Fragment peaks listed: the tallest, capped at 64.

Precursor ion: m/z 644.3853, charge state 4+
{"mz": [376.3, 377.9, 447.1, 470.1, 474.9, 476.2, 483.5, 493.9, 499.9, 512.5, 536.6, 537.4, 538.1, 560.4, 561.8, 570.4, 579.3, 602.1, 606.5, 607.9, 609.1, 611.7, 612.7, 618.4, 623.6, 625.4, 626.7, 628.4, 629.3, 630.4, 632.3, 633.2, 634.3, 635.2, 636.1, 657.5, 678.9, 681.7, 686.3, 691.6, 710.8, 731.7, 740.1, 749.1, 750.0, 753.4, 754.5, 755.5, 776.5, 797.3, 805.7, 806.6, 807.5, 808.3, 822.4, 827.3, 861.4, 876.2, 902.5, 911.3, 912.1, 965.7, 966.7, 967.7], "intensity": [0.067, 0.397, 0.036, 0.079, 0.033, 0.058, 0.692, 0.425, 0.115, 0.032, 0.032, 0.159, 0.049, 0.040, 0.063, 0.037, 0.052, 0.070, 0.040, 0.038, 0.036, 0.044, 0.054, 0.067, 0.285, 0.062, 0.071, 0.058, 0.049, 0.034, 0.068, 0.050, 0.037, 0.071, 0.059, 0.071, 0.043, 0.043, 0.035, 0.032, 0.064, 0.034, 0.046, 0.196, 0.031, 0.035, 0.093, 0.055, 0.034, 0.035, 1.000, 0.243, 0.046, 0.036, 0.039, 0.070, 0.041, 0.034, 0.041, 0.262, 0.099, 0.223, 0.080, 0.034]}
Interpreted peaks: {"y1 +K(+229.16)": 376.3, "y3 +AL": 560.4, "y4 +P": 657.5, "y5 +P": 754.5, "y5^2": 377.9, "y7 +PN": 965.7, "y7^2": 483.5, "b12^2": 749.1, "b13^2 +L": 805.7, "b15^2 +PN": 911.3, "y5 M+1": 755.5, "y7 M+1": 966.7}
Rank 1: (+229.16)-K(+229.16)PSAAPEAGASALPNPPALK(+229.16) (confidence 0.99)
Chemical formula: C108[13C]12H199N26[15N]3O32
Precursor error: -1.1 ppm
Intensity explained: 48%
Source protein: Homeobox protein cut-like 1 (CUX1, P39880)
Precursor neutral mass: 2573.512 Da

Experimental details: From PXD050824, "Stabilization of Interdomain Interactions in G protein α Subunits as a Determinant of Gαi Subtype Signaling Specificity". The sample was sourced from Homo sapiens. Proteins were cut into peptides with trypsin. The instrument was Orbitrap Fusion, and the fragmentation method was CID. Fragment masses are of low resolution, good to about 0.5 m/z.